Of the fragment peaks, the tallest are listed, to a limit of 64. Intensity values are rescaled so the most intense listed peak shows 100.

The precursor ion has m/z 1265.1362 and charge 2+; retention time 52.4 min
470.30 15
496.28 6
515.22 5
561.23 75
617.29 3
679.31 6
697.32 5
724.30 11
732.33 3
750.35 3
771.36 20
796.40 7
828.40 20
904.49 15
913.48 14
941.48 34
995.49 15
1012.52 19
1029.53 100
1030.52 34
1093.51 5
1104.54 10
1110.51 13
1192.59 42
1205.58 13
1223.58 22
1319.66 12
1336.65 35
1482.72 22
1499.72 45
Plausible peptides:
  VAGNGPLGEAEDLLYPGGSFDPLGLA, toss-up, 60%
Measured neutral mass: 2528.258 Da
Peak identities: 470.30: y5 | 1030.52: y11 | 995.49: b11 | 1110.51: b12 | 1223.58: b13 | 1336.65: b14 | 1499.72: b15 | 1012.52: y11-H2O | 1205.58: b13-H2O | 1319.66: b14-NH3 | 1482.72: b15-NH3 | 561.23: int(PGGSFD)

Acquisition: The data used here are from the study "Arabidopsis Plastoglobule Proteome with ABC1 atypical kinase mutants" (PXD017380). The sample analysed here came from Arabidopsis thaliana. Recorded for this sample: strain: Col-0; time: 2.5 weeks growth; medium: soil, 16 hour photoperiod. Proteins were proteolysed with trypsin. The mass spectrometer was Q Exactive.